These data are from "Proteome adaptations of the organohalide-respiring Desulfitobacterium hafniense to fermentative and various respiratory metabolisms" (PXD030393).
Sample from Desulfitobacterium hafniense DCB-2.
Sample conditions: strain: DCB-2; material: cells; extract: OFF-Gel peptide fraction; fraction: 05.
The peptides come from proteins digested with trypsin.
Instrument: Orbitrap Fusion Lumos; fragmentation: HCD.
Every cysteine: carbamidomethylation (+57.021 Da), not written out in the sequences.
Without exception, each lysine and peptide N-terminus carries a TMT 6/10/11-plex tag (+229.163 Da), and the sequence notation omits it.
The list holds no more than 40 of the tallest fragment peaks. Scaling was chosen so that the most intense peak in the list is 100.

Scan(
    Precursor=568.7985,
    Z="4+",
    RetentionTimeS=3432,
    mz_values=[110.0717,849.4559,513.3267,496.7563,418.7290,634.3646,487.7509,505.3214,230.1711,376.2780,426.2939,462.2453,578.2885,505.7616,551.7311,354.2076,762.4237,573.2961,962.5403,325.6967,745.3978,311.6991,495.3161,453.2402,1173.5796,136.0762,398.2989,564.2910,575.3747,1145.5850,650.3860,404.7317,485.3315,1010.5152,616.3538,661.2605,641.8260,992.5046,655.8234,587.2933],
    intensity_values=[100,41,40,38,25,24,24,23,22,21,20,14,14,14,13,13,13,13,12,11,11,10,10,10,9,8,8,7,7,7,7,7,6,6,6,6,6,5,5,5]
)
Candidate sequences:
- PVSHGESSYHLSQEEK [0.99]
Formula: C93[13C]8H156N24[15N]2O33
Matched intensity: 87%
Source protein: DUF4446 domain-containing protein (Dhaf_4951, B8G0K7)
Residues: 139-154
Neutral mass: 2271.165 Da
Matched peaks: 376.2780 [y1] | 505.3214 [y2] | 634.3646 [y3] | 762.4237 [y4] | 849.4559 [y5] | 962.5403 [y6] | 426.2939 [b2] | 513.3267 [b3] | 650.3860 [b4] | 325.6967 [b4++] | 354.2076 [b5++] | 418.7290 [b6++] | 462.2453 [b7++] | 1010.5152 [b8] | 505.7616 [b8++] | 1173.5796 [b9] | 587.2933 [b9++] | 655.8234 [b10++] | 616.3538 [y3-H2O] | 745.3978 [y4-NH3] | 495.3161 [b3-H2O] | 453.2402 [b7-H2O++] | 992.5046 [b8-H2O] | 496.7563 [b8-H2O++] | 578.2885 [b9-H2O++] | 398.2989 [a2] | 485.3315 [a3] | 1145.5850 [a9] | 564.2910 [prec-H2O++++] | 110.0717 [H immonium] | 136.0762 [Y immonium] | 230.1711 [whole tag]